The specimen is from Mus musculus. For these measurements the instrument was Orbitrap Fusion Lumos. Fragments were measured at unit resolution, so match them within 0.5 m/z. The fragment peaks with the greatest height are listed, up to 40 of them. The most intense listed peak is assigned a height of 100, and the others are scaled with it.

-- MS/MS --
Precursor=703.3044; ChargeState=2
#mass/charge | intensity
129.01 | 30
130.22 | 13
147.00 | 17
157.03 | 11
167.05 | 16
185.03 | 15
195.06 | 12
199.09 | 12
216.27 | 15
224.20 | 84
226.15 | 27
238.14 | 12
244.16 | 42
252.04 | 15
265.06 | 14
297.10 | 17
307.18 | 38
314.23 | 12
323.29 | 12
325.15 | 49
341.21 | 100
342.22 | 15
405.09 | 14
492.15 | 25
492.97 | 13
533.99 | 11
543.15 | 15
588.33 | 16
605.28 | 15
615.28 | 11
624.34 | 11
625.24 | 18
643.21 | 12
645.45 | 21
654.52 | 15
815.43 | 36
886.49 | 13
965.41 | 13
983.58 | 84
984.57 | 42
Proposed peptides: {"S[Phospho]PGTPAGEGSGSPPK": "85%", "SPGT[Phospho]PAGEGSGSPPK": "15%"}
Mods: phosphorylation on S1
Calculated mass: 1404.5922 Da
Precursor error: +1.4 ppm
Matched intensity: 64%
Source protein: Alpha-adducin (Add1, Q9QYC0)
Residues the ladder does not order: S1-P2, G3-T4, G7-S12
Fragment assignments for the first candidate: 147.00 [y1+], 244.16 [y2+], 341.21 [y3+], 815.43 [y9+], 886.49 [y10+], 983.58 [y11+], 265.06 [b2+], 129.01 [y1-H2O+], 226.15 [y2-H2O+], 323.29 [y3-H2O+], 167.05 [b2-H3PO4+], 224.20 [b3-H3PO4+], 325.15 [b4-H3PO4+], 405.09 [b4-H2O+], 492.15 [a5+], 654.52 [p-H3PO4++], 984.57 [y11+ isotope]